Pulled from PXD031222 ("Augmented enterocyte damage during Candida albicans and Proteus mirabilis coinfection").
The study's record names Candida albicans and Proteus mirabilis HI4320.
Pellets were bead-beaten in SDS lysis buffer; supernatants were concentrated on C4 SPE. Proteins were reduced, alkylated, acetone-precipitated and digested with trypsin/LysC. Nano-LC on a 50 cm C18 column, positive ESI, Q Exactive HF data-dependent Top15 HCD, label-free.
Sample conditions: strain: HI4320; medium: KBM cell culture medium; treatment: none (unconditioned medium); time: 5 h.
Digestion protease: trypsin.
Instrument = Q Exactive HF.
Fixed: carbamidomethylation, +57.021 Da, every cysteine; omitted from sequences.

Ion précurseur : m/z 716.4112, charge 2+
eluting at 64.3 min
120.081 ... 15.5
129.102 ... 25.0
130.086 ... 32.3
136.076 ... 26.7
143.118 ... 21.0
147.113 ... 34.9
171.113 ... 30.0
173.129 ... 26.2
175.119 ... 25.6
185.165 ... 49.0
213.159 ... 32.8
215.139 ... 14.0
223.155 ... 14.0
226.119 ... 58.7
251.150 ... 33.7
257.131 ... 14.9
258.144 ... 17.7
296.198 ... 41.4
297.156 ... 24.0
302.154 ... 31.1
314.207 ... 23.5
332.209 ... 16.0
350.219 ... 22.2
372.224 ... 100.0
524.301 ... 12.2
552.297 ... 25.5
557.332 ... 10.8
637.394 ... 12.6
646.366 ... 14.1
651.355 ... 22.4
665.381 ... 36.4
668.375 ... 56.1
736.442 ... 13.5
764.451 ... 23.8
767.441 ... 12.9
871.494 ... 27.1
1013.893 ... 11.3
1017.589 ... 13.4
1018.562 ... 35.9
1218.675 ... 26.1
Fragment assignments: [(147.113, "y(1) +K"), (372.224, "y(3) +PQ"), (668.375, "y(6) +PAQ"), (767.441, "y(7) +V"), (1017.589, "y(9) +HL"), (171.113, "b(2) +GI"), (302.154, "b(3) +M"), (552.297, "b(5) +IH"), (665.381, "b(6) +L"), (764.451, "b(7) +V"), (129.102, "y(1)-H2O"), (130.086, "y(1)-NH3"), (258.144, "y(2)-NH3"), (143.118, "a(2)"), (524.301, "a(5)"), (185.165, "int(LV-CO)"), (213.159, "int(LV)"), (223.155, "int(IH-CO)"), (226.119, "int(QP)"), (251.150, "int(IH)"), (297.156, "int(PAQ)"), (350.219, "int(HLV)")]
Proposed peptides:
* GIMIHLVPAQPQK (0.99)
Chemical formula: C65H110N18O16S | Calculated mass: 1430.8068 Da | Mass error: +0.7 ppm | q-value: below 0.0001 | Organism: Proteus mirabilis | Precursor neutral mass: 1430.808 Da